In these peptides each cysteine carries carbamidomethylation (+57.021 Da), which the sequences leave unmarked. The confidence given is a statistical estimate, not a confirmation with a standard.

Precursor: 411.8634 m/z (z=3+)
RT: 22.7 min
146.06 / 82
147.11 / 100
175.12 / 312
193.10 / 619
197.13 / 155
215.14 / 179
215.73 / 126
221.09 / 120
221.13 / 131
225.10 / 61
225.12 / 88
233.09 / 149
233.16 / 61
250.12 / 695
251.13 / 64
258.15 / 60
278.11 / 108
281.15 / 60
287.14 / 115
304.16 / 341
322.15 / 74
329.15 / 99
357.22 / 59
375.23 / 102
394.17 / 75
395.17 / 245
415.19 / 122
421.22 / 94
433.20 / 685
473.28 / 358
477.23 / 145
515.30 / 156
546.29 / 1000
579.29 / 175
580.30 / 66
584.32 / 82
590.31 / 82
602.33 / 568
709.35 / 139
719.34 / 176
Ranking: {"KYDYDSSTVR": "60%"}
Neutral mass: 1232.568 Da
Ion assignments:
146.06 / 82 (?)
147.11 / 100 (?)
175.12 / 312 (y1)
193.10 / 619 (?)
197.13 / 155 (?)
215.14 / 179 (?)
215.73 / 126 (?)
221.09 / 120 (?)
221.13 / 131 (?)
225.10 / 61 (?)
225.12 / 88 (?)
233.09 / 149 (?)
233.16 / 61 (?)
250.12 / 695 (?)
251.13 / 64 (?)
258.15 / 60 (?)
278.11 / 108 (?)
281.15 / 60 (?)
287.14 / 115 (?)
304.16 / 341 (?)
322.15 / 74 (?)
329.15 / 99 (?)
357.22 / 59 (y3-18)
375.23 / 102 (y3)
394.17 / 75 (?)
395.17 / 245 (?)
415.19 / 122 (?)
421.22 / 94 (?)
433.20 / 685 (?)
473.28 / 358 (?)
477.23 / 145 (?)
515.30 / 156 (?)
546.29 / 1000 (?)
579.29 / 175 (?)
580.30 / 66 (?)
584.32 / 82 (?)
590.31 / 82 (?)
602.33 / 568 (?)
709.35 / 139 (?)
719.34 / 176 (?)

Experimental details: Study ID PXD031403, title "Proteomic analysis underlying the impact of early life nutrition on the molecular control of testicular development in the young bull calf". organism=Bos taurus. Sample conditions: material: testes parenchyma. The protease here was trypsin. Precursors were fragmented using HCD; instrument: Q Exactive.